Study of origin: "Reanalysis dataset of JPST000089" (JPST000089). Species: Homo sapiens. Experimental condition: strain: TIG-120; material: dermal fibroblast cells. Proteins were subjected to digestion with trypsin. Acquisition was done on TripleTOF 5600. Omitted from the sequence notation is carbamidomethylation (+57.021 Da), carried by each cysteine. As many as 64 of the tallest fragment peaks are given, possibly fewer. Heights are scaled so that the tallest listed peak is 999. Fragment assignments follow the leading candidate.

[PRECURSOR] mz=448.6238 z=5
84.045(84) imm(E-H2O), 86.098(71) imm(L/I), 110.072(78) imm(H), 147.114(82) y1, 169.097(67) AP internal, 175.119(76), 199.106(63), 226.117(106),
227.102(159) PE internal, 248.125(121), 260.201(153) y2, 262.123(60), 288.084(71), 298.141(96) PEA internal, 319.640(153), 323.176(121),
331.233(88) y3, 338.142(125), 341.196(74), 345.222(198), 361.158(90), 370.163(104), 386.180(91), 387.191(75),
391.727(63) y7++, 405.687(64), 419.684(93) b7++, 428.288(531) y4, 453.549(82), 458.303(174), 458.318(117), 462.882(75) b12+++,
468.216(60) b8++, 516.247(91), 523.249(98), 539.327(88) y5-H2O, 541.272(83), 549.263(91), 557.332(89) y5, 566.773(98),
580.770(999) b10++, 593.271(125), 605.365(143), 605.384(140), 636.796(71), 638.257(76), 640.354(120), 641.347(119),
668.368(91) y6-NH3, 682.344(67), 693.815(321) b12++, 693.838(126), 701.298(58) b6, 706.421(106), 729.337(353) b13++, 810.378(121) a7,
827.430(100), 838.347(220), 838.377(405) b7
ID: TCRPEGHPPQPEAPQEPALK 99%
Monoisotopic mass: 2238.0852 Da
Error: -1.1 ppm
Bond coverage: 11 of 19
Protein: Fibulin-2 (FBLN2, P98095)
Organism: Homo sapiens
Order not shown by the fragments: T1-G6, P9-Q10, P11-E12, P14-Q15